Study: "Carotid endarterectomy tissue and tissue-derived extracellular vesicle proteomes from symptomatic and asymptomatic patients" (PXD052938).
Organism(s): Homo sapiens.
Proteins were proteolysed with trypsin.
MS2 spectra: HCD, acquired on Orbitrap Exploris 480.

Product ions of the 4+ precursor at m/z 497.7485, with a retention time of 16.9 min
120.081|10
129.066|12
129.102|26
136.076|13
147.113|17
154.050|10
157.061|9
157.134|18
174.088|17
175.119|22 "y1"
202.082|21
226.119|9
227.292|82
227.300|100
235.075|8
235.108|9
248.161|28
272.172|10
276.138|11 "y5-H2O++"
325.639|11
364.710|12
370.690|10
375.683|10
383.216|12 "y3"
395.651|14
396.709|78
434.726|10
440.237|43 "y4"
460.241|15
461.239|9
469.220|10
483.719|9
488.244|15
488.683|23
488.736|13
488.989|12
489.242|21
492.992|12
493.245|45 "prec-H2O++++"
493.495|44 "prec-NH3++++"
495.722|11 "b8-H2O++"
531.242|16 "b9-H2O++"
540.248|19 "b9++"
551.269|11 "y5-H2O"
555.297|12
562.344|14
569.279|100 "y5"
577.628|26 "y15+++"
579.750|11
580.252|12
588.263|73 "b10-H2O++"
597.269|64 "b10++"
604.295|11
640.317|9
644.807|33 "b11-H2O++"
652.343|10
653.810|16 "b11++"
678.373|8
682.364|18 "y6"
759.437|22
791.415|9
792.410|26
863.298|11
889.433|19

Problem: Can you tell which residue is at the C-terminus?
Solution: R = arginine.

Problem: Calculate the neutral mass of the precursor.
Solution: Evaluating 4 × (m/z − 1.00728) gives 1986.965 Da.

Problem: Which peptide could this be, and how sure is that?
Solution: {"EQHEQREAANLLEGHAR": "very high"}

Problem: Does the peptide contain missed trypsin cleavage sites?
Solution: 1; cleavage was missed after R6.

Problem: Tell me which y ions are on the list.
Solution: y1, y3, y4, y5, y6 and y15.

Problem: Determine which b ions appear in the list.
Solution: b9, b10 and b11.

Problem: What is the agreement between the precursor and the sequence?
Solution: Theory gives m/z 497.7478; the error is then +1.5 ppm.